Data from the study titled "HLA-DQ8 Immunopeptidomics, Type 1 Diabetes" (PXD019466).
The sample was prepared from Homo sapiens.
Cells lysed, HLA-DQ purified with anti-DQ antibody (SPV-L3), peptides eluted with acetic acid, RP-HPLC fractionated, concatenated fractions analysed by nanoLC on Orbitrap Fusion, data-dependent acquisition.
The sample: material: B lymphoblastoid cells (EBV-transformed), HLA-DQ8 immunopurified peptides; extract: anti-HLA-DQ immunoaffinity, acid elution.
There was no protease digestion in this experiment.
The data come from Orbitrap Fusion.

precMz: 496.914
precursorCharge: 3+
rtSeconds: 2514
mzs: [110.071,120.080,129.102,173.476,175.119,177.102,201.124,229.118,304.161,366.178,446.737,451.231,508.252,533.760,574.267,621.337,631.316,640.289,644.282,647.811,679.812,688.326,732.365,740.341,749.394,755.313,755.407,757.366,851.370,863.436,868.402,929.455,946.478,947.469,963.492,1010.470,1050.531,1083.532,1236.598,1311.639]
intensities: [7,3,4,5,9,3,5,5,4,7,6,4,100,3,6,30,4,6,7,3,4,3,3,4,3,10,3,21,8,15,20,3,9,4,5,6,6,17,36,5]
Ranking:
- IDIHM[+15.9949]NQIGFER, near certain
Elemental formula: C64H101N19O20S; Intensity explained: 68%; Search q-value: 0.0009; From protein: Procollagen-lysine,2-oxoglutarate 5-dioxygenase 1 (PLOD1, Q02809); Organism: Homo sapiens
Peak labels: 110.071: imm. H | 120.080: imm. F | 175.119: y1 | 201.124: a2 | 229.118: b2 | 304.161: y2 | 366.178: int(DIH) | 451.231: y3 | 508.252: y4 | 574.267: y9++ | 621.337: y5 | 679.812: y11-NH3++ | 688.326: y11++ | 732.365: y6-NH3 | 740.341: b6 | 749.394: y6 | 851.370: b7-NH3 | 863.436: y7 | 868.402: b7 | 946.478: y8-CH4SO | 1010.470: y8 | 1083.532: y9-CH4SO | 1311.639: y11-CH4SO